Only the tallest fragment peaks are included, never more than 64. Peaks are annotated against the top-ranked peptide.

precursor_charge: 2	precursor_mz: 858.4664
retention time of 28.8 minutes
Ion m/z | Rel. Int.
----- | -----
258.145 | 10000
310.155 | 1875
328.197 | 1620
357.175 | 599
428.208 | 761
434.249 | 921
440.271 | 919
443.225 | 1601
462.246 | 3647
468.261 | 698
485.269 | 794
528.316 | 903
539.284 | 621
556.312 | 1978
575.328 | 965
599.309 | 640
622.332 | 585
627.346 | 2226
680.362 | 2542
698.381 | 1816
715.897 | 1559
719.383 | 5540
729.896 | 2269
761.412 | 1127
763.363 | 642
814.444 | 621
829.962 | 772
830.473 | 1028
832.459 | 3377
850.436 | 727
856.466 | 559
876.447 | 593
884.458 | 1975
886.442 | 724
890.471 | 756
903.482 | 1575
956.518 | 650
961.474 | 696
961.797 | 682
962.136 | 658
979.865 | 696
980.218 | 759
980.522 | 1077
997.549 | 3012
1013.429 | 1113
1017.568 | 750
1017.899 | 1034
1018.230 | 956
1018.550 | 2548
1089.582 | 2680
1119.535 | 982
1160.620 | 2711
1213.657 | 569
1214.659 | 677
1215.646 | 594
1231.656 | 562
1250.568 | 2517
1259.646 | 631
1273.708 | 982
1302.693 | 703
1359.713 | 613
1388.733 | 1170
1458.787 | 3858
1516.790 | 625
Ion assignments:
258.15 y3 +PAA
485.27 y6 +AGV
622.33 y7 +H
719.38 y8 +P
832.46 y9 +L
1018.55 y10 +W
1089.58 y11 +A
1160.62 y12 +A
1273.71 y13 +L
1388.73 y14 +D
1516.79 y15 +Q
328.20 b3 +AKQ
443.23 b4 +D
556.31 b5 +L
627.35 b6 +A
698.38 b7 +A
884.46 b8 +W
997.55 b9 +L
1231.66 b11 +PH
1302.69 b12 +A
1359.71 b13 +G
680.36 b13^2
1458.79 b14 +V
729.90 b14^2
539.28 b5-17
980.52 b9-17
1213.66 b11-18
528.32 a5
856.47 a8
357.18 int QDL
462.25 int PHAGV
468.26 int AWLP
1214.66 b11-18 iso1
Best hit: AKQDLAAWLPHAGVPAA (confidence 99%)
Formula: C79H122N22O21
Calculated monoisotopic mass: 1714.9155 Da
Precursor error: +1.6 ppm
Matched intensity: 69%
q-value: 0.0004
From protein: Methylenetetrahydrofolate--tRNA-(uracil-5-)-methyltransferase TrmFO (trmFO, Q9S449)
Location: 430-446
Organism: Myxococcus xanthus
Peptide ends: one end was not made by the enzyme

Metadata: Species: Myxococcus xanthus. Recorded for this sample: material: cells; treatment: biotin 100 µM and cephalexin 35 µg/ml; time: 4 h; medium: 1% CTT liquid medium; extract: streptavidin enrichment of biotinylated proteins, on-bead tryptic digest. Cleaved with trypsin. Instrument used: Orbitrap Exploris 480. Fragmentation used: HCD.